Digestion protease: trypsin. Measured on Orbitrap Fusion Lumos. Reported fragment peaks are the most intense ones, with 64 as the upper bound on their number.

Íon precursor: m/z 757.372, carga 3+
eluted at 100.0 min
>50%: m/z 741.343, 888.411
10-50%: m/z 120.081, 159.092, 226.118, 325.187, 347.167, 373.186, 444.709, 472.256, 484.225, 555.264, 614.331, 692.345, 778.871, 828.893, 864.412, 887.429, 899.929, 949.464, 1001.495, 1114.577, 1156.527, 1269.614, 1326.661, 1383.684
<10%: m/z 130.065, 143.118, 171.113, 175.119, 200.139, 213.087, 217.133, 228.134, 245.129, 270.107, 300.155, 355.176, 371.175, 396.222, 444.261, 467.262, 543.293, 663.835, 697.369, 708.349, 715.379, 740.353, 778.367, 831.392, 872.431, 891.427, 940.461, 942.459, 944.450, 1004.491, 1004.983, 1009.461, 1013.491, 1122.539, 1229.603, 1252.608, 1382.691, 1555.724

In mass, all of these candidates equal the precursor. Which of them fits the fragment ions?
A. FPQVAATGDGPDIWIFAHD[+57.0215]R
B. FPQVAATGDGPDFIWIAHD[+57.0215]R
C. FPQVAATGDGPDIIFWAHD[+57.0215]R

Which one? C, FPQVAATGDGPDIIFWAHD[+57.0215]R.

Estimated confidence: 85%
Other contenders: FPQVAATGDGPDIIFWAH[+57.0215]DR (prob. 5%)
Assigned peaks, assuming the first:
y1: 175.119
y2: 347.167
y3: 484.225
y4: 555.264
y5: 741.343
y5^2+: 371.175
y6: 888.411
y6^2+: 444.709
y7: 1001.495
y8: 1114.577
y9: 1229.603
y10: 1326.661
y10^2+: 663.835
y11: 1383.684
y11^2+: 692.345
y13: 1555.724
y13^2+: 778.367
y14^2+: 828.893
y15^2+: 864.412
y16^2+: 899.929
y17^2+: 949.464
y18^2+: 1013.491
y19^3+: 708.349
b2: 245.129
b3: 373.186
b4: 472.256
b5: 543.293
b6: 614.331
b7: 715.379
b9: 887.429
b10: 944.450
b12: 1156.527
b13: 1269.614
b14: 1382.691
y17-H2O^2+: 940.461
y18-H2O^2+: 1004.491
y18-NH3^2+: 1004.983
b3-H2O: 355.176
b7-H2O: 697.369
a2: 217.133
a4: 444.261
internal-VA-CO: 143.118
internal-VA: 171.113
internal-QV-CO: 200.139
internal-PD: 213.087
internal-PQ: 226.118
internal-QV: 228.134
internal-DGP: 270.107
internal-PQV: 325.187
internal-PQVA: 396.222
internal-PQVAA: 467.262
imm F: 120.081
imm W: 159.092
y13^2+ 13C: 778.871